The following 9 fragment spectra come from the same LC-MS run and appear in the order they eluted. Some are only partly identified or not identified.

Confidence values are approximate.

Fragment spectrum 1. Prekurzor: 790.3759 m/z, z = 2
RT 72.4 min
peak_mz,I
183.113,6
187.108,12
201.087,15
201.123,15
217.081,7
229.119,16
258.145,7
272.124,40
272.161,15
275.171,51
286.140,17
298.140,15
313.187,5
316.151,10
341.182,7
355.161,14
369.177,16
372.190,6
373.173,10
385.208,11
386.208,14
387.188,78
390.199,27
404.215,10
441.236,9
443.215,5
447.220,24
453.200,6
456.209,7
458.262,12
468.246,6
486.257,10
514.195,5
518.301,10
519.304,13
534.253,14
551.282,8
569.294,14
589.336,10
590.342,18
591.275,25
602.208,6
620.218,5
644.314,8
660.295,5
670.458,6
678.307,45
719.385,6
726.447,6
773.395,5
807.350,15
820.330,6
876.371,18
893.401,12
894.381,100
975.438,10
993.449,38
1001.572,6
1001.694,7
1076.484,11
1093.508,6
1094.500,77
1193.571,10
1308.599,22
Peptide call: TGIDVTVSESGSGN[Deamidated]GAK (99%)
Bond coverage: 12 of 16; Source protein: Phosphate-binding protein (CT0895, Q8KDZ9); Protein positions: 51-67; Species: Chlorobaculum tepidum
Peaks accounted for:
  187.108 internal VS
  201.123 y2-NH3+
  217.081 internal SE
  229.119 internal ID
  258.145 y3-NH3+
  272.161 b3+
  275.171 y3+
  286.140 internal GID
  298.140 internal DVT-H2O
  316.151 internal DVT
  369.177 b4-H2O+
  372.190 y4-H2O+
  373.173 y4-NH3+
  385.208 internal GIDV
  387.188 b4+
  390.199 y4+
  447.220 y5+
  458.262 a5+
  468.246 b5-H2O+
  486.257 b5+
  534.253 y6+
  569.294 b6-H2O+
  591.275 y7+
  660.295 y8-H2O+
  678.307 y8+
  807.350 y9+
  876.371 y10-H2O+
  894.381 y10+
  975.438 y11-H2O+
  993.449 y11+
  1076.484 y12-H2O+
  1094.500 y12+
  1193.571 y13+
  1308.599 y14+

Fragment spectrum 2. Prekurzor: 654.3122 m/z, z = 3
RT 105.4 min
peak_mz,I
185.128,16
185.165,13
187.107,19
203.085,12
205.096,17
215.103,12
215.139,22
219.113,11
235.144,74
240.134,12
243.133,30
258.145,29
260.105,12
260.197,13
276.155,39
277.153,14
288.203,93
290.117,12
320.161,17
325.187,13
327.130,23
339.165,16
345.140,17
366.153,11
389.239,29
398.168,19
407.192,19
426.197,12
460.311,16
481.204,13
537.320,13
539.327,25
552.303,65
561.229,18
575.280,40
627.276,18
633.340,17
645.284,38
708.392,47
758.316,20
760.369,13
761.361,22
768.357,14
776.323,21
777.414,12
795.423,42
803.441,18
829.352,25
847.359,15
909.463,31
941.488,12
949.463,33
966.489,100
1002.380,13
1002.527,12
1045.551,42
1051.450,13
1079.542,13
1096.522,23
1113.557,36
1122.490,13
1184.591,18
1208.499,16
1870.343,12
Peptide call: TAQSEAGMAFGNSGVYIEK isolated at M+1 (99%)
Bond coverage: 10 of 18; Source protein: Biotin carboxylase (accC, Q8KG13); Protein positions: 183-201; Species: Chlorobaculum tepidum
Peaks accounted for:
  203.085 internal MA
  205.096 internal FG
  215.139 internal IE-CO
  219.113 internal AF
  243.133 internal IE
  258.145 y2-H2O+
  260.105 internal AGM
  276.155 y2+
  277.153 internal YI
  320.161 internal GVY
  327.130 internal QSE-H2O
  345.140 internal QSE
  389.239 y3+
  407.192 internal SGVY
  552.303 y4+
  627.276 b7-H2O+
  645.284 b7+
  708.392 y6+
  758.316 b8-H2O+
  776.323 b8+
  777.414 y7-H2O+
  795.423 y7+
  829.352 b9-H2O+
  847.359 b9+
  909.463 y8+
  949.463 y9-NH3+
  966.489 y9+
  1051.450 b11+
  1096.522 y10-NH3+
  1113.557 y10+
  1184.591 y11+

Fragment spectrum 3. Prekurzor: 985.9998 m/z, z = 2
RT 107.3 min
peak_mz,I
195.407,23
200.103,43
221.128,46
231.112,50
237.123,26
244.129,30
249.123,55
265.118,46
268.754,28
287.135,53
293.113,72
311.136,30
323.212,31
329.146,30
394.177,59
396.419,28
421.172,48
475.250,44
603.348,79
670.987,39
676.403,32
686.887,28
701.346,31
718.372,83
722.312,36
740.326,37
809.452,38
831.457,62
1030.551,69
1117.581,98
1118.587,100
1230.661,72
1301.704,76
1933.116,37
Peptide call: FTYEQALSAQIDKAQEK isolated at M+1 (99%)
Bond coverage: 9 of 16; Source protein: Alpha oxoglutarate ferredoxin oxidoreductase, beta subunit (CT0162, Q8KG08); Protein positions: 308-324; Species: Chlorobaculum tepidum
Peaks accounted for:
  200.103 internal QA
  221.128 a2+
  231.112 b2-H2O+
  237.123 internal TY-CO
  244.129 internal DK
  249.123 b2+
  265.118 internal TY
  287.135 internal SAQ
  293.113 internal YE
  311.136 internal EQA-H2O
  329.146 internal EQA
  394.177 b3-H2O+
  421.172 internal YEQ
  475.250 y4+
  603.348 y5+
  701.346 y6-NH3+
  718.372 y6+
  722.312 b6-H2O+
  740.326 b6+
  831.457 y7+
  1030.551 y9+
  1117.581 y10+
  1118.587 y10+ isotope
  1230.661 y11+
  1301.704 y12+

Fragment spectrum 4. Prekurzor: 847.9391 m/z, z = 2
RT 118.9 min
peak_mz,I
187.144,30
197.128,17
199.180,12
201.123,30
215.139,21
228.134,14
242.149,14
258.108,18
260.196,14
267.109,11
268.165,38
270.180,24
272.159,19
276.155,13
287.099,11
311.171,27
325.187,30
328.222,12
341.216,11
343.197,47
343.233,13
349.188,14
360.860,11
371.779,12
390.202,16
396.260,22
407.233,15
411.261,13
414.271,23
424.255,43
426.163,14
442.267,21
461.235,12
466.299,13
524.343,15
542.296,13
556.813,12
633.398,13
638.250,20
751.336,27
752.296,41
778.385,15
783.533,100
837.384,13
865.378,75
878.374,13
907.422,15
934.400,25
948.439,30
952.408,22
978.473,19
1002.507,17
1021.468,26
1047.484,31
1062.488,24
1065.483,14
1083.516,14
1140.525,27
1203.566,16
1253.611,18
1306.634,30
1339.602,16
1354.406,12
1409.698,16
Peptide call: ATIGVIGNAEHENISLG (90%)
Bond coverage: 6 of 16; Source protein: Large ribosomal subunit protein uL2 (rplB, Q8KAH5); Protein positions: 190-206; Species: Chlorobaculum tepidum
Peaks accounted for:
  268.165 b3-H2O+
  270.180 internal IGV
  272.159 internal TIG
  276.155 y3+
  325.187 b4-H2O+
  343.197 b4+
  414.271 a5+
  424.255 b5-H2O+
  442.267 b5+
  1140.525 y11+
  1253.611 y12+
  1306.634 b13+
  1409.698 y14+

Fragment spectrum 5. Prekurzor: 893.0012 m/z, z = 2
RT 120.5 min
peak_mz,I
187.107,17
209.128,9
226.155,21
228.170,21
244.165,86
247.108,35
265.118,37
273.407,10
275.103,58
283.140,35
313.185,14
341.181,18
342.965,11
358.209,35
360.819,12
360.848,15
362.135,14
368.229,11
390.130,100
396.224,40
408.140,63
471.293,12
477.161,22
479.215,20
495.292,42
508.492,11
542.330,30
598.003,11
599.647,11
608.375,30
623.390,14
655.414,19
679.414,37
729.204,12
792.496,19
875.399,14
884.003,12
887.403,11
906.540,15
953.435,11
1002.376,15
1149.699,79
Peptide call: EYDVKPGQIVIAINPK isolated at M+1 (90%)
Bond coverage: 7 of 15; Source protein: Ribosomal protein L11 methyltransferase (prmA, Q8KG70); Protein positions: 109-124; Species: Chlorobaculum tepidum
Peaks accounted for:
  226.155 y2-H2O+
  228.170 internal VK
  244.165 y2+
  265.118 a2+
  275.103 b2-H2O+
  283.140 internal PGQ
  341.181 y3-NH3+
  358.209 y3+
  390.130 b3-H2O+
  396.224 internal PGQI
  408.140 b3+
  471.293 y4+
  495.292 internal PGQIV
  542.330 y5+
  608.375 internal PGQIVI
  655.414 y6+
  1149.699 y11+

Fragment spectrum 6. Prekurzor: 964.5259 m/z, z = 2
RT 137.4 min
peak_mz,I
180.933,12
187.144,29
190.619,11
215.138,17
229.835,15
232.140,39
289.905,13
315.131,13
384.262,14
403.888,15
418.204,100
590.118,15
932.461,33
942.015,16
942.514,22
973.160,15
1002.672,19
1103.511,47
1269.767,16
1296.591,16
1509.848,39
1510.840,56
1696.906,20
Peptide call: TLGALLVRPASAFPDGEGR isolated at M+1 (60%)
Peaks accounted for:
  187.144 a2+
  215.138 b2+
  232.140 y2+
  418.204 y4+
  1103.511 y11+
  1509.848 b15+
  1510.840 b15+ isotope

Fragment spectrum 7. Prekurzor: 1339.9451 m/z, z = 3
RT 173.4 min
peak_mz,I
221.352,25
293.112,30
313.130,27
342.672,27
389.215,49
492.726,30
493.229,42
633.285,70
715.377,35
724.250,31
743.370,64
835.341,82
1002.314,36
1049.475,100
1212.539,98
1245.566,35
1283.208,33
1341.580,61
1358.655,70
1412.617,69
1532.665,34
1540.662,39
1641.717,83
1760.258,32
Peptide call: ISYEIHPEFELKDFSEYTFTQAEYTISDEDVDR isolated at M+1 (90%)
Bond coverage: 13 of 32; Source protein: Trigger factor (tig, Q8KB57); Protein positions: 106-138; Species: Chlorobaculum tepidum
Peaks accounted for:
  293.112 internal YE
  389.215 y3+
  493.229 b4+
  633.285 y5+
  715.377 a6+
  743.370 b6+
  835.341 y7+
  1049.475 y9+
  1212.539 y10+
  1245.566 b10+
  1341.580 y11+
  1358.655 b11+
  1412.617 y12+
  1540.662 y13+
  1641.717 y14+

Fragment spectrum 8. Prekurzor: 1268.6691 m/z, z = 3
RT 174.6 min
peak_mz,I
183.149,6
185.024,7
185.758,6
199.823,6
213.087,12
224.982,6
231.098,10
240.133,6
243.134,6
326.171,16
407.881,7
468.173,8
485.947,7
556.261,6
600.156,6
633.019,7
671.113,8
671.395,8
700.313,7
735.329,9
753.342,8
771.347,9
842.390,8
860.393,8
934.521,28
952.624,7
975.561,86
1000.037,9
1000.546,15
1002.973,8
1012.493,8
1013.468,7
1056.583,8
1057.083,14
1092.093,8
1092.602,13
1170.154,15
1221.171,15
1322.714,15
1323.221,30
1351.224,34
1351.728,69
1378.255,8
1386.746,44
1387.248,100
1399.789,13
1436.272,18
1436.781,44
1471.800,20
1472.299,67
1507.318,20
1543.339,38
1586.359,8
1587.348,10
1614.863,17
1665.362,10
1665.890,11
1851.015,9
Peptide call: ETLETGSAAAVAGGFTGVALMPNTRPVIDSPLGVAYIR isolated at M+2 (90%)
Bond coverage: 17 of 37; Source protein: Dihydroorotase (pyrC, Q8KDK5); Protein positions: 77-114; Species: Chlorobaculum tepidum
Peaks accounted for:
  213.087 b2-H2O+
  231.098 b2+
  243.134 internal LE
  326.171 b3-H2O+
  556.261 b5-H2O+
  700.313 b7-H2O+
  771.347 b8-H2O+
  842.390 b9-H2O+
  860.393 b9+
  934.521 y17++
  975.561 y9+
  1000.037 y18++
  1000.546 y18++ isotope
  1012.493 b11-H2O+
  1056.583 y19++
  1057.083 y19++ isotope
  1092.093 y20++
  1092.602 y20++ isotope
  1170.154 y22++
  1322.714 y25++
  1323.221 y25++ isotope
  1351.224 y26++
  1351.728 y26++ isotope
  1386.746 y27++
  1387.248 y27++ isotope
  1399.789 y13+
  1436.272 y28++
  1436.781 y28++ isotope
  1471.800 y29++
  1472.299 y29++ isotope
  1507.318 y30++
  1586.359 y32++
  1614.863 y33++
  1665.362 y34++
  1851.015 y17-NH3+

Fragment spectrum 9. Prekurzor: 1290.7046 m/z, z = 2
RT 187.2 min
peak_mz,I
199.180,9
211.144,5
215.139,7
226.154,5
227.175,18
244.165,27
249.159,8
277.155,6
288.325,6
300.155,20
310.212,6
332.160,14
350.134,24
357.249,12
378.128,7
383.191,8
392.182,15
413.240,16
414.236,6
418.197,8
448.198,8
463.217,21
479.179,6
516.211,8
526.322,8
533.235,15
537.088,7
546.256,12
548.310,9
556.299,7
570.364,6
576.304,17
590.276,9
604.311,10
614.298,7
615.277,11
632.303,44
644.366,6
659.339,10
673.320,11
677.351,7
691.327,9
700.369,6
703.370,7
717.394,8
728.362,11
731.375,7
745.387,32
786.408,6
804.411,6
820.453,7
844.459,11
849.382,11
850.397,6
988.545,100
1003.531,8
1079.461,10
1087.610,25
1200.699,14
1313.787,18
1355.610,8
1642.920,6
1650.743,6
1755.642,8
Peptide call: ILYDALTFDDVLLVPAYSNVLPK isolated at M+1 (95%)
Bond coverage: 11 of 22; Source protein: Inosine-5'-monophosphate dehydrogenase (guaB, Q8KCW4); Protein positions: 4-26; Species: Chlorobaculum tepidum
Peaks accounted for:
  199.180 a2+
  226.154 y2-H2O+
  227.175 b2+
  244.165 y2+
  300.155 internal DAL
  310.212 internal LVP
  332.160 internal PAY
  350.134 internal YDA
  357.249 y3+
  378.128 internal FDD
  392.182 internal LYD
  414.236 internal SNVL
  463.217 internal LYDA
  479.179 internal TFDD
  533.235 internal PAYSN
  548.310 a5+
  570.364 y5+
  576.304 b5+
  632.303 internal PAYSNV
  820.453 y7+
  988.545 y9+
  1087.610 y10+
  1200.699 y11+
  1313.787 y12+
  1642.920 y15+

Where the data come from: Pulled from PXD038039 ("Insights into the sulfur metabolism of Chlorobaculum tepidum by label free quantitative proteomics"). Source organism: Chlorobaculum tepidum TLS. Conditions of this sample: material: whole cell lysate; time: 20 hours post incubation. The digest was prepared with trypsin. For these spectra the fragmentation method was HCD.